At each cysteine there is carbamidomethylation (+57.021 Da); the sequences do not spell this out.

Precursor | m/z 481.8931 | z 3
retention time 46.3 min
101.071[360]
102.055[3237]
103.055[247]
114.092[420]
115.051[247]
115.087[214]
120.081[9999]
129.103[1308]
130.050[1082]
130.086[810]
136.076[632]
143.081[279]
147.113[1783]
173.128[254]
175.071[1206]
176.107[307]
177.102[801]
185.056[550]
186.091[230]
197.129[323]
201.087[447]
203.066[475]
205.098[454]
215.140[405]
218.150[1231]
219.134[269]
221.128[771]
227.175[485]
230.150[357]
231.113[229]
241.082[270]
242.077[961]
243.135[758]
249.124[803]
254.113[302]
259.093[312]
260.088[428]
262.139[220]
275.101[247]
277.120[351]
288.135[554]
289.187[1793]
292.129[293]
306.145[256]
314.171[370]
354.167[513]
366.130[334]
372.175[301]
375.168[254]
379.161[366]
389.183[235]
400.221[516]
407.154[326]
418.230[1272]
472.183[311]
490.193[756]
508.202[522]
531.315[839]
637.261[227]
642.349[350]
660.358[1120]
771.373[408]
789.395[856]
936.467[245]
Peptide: DSGFTFEELEAAK
Match confidence: almost certain, 99%
Next best: none close
Modified residues: none | Monoisotopic mass: 1442.6565 Da | Error: +0.6 ppm | Backbone bonds with an ion: 11 of 12 | Order taken from the database: D1-S2
Fragment annotation: y1+ = 147.11, y2+ = 218.15, y3+ = 289.19, y4+ = 418.23, y5+ = 531.32, y6+ = 660.36, y7+ = 789.40, y8+ = 936.47, b2+ = 203.07, b3+ = 260.09, b4+ = 407.15, b5+ = 508.20, y1-H2O+ = 129.10, y1-NH3+ = 130.09, y4-H2O+ = 400.22, y6-H2O+ = 642.35, b2-H2O+ = 185.06, b3-H2O+ = 242.08, b5-H2O+ = 490.19, b6-H2O+ = 637.26, a2+ = 175.07, a4+ = 379.16, internal-AA-CO = 115.09, internal-AA = 143.08, internal-GF-CO = 177.10, internal-EA = 201.09, internal-GF = 205.10, internal-EL-CO = 215.14, internal-FT-CO = 221.13, internal-FT-H2O = 231.11, internal-EE-H2O = 241.08, internal-EL = 243.14, internal-FT = 249.12, internal-EE = 259.09, internal-FE = 277.12, internal-GFT-H2O = 288.14, internal-SGF = 292.13, internal-GFT = 306.15, internal-LEA = 314.17, internal-EEL-H2O = 354.17, internal-EEL = 372.18, immonium E = 102.06, immonium F = 120.08

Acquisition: The digest was prepared with trypsin. Spectra were acquired by HCD fragmentation; the instrument was Q Exactive HF.